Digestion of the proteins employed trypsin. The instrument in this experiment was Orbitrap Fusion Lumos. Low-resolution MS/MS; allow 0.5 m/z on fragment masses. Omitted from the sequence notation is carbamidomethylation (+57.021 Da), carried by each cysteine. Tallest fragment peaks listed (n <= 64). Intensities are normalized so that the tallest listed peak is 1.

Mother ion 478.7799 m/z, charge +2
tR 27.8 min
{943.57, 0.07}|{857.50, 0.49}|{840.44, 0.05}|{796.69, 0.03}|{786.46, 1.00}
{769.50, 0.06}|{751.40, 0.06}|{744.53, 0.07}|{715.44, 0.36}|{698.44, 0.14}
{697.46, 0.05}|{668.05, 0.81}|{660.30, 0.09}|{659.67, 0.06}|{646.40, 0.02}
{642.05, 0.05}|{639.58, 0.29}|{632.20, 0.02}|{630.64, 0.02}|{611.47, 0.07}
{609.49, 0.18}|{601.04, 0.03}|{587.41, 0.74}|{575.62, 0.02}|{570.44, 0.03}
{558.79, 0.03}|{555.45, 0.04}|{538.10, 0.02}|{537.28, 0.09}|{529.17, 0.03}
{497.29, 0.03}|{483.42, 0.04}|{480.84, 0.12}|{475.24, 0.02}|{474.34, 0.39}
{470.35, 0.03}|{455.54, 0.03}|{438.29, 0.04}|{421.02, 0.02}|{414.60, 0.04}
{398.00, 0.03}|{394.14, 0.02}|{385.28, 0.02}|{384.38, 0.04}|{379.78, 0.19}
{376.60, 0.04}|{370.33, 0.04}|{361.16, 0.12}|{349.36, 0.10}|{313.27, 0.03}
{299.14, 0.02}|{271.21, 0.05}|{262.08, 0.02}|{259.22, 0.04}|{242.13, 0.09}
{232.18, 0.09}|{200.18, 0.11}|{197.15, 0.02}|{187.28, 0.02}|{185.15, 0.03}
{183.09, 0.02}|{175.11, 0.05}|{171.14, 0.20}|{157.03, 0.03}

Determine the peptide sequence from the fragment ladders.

The precursor's neutral mass is 955.545 Da, given m/z 478.7799 and charge 2+.

For the y series, read from the C-terminus and start from water plus a proton (19.018):
y1 175.11: +156.09 = R
y2 232.18: +57.07 = G
y3 361.16: +128.98 = E
y4 474.34: +113.18 = L/I
y5 587.41: +113.07 = L/I
y6 715.44: +128.03 = K/Q
y7 786.46: +71.02 = A
y8 857.50: +71.04 = A
Step from the final y ion to the whole peptide (MH+): 99.05 = V

Start at 1.007 (a proton) and follow the b series from the N-terminus:
b2 171.14: +170.13 = a gap, perhaps A + V, or G + L/I
b3 242.13: +70.99 = A
b4 370.33: +128.20 = K/Q
b5 483.42: +113.09 = L/I

Matched peptide: VAAQLLEGR. Calculated mass: 955.545 Da. The mass differences alone cannot distinguish L from I or K from Q.

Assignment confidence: 99%
Annotation:
786.46: y_7
587.41: y_5
857.50: y_8
474.34: y_4
715.44: y_6
171.14: b_2
698.44: y_6-NH3
361.16: y_3
349.36: y_6-H2O^2
232.18: y_2
242.13: b_3
769.50: y_7-NH3
175.11: y_1
840.44: y_8-NH3
370.33: b_4
483.42: b_5
570.44: y_5-NH3
475.24: y_4+i